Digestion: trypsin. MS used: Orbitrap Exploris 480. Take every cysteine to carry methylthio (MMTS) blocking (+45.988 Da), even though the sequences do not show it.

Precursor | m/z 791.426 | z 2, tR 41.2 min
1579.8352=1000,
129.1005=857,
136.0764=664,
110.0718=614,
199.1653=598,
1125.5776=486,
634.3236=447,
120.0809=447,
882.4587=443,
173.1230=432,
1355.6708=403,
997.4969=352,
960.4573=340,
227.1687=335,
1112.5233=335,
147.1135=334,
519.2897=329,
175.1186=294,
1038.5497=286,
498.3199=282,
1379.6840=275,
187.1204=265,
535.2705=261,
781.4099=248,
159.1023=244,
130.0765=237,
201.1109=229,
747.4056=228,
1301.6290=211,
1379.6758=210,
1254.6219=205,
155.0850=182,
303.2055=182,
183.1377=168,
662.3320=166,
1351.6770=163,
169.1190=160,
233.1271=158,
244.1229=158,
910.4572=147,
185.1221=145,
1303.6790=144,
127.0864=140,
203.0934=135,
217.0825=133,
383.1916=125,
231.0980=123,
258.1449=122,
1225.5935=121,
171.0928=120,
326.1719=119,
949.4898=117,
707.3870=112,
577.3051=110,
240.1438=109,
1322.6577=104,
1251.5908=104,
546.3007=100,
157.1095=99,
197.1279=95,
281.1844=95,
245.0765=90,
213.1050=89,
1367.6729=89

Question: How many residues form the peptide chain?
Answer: 15 residues.

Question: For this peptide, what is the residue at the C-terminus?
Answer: Lysine, written K.

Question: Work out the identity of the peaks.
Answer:
  147.1135 y1
  535.2705 y5
  781.4099 y7
  882.4587 y8
  1038.5497 y10
  1125.5776 y11
  1254.6219 y12
  1355.6708 y13
  258.1449 y2-H2O
  120.0809 imm. F

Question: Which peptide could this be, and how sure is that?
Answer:
1) ILTESGVTFVSTAEK	99%

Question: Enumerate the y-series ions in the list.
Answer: y1, y5, y7, y8, y10, y11, y12 and y13.

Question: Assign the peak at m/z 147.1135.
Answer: The ion at m/z 147.1135 is y1, corresponding to the last residue (K), charge 1+.